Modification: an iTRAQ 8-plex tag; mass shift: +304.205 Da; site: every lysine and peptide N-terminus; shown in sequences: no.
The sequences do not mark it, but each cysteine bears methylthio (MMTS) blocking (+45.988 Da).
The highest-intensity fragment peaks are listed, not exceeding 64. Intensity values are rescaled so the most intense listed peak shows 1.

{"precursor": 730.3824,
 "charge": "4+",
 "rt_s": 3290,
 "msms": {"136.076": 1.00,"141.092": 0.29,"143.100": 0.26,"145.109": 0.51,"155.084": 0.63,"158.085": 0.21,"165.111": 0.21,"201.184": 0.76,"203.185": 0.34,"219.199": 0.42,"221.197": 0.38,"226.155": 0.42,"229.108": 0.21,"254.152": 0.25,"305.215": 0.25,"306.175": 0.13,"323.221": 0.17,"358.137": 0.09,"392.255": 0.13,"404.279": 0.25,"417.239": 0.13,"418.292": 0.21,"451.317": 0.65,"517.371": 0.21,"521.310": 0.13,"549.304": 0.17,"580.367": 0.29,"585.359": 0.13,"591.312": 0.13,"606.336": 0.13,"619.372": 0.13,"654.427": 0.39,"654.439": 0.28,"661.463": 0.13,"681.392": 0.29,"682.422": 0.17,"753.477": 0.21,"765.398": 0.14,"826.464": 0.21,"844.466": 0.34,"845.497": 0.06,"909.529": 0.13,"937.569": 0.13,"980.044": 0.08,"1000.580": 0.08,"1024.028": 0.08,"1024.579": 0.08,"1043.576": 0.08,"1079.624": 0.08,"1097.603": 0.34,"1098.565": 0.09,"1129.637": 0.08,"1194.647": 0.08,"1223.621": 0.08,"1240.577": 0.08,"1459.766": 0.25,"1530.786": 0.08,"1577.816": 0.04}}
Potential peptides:
1) VIHVVTSEMDNYEPGVYTEK (0.90)
PTMs: only the fixed ones
Calculated monoisotopic mass: 2917.4993 Da
Precursor mass error: +0.4 ppm
Cleavages seen: 9 of 19
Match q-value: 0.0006
Residues the ladder does not order: V4-N11, Y12-E13, G15-V16, Y17-T18
Fragment assignments: 451.317 -> y1; 580.367 -> y2; 844.466 -> y4; 1000.580 -> y6; 1097.603 -> y7; 549.304 -> y7++; 404.279 -> b1; 517.371 -> b2; 654.427 -> b3; 765.398 -> b11++; 826.464 -> y4-H2O; 1079.624 -> y7-H2O; 136.076 -> Y immonium

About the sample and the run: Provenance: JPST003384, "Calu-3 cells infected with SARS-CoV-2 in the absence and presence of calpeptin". The sample was obtained from Homo sapiens. Conditions of this sample: strain: Calu-3; material: cells. Digestion: trypsin. MS/MS acquired on TripleTOF 5600.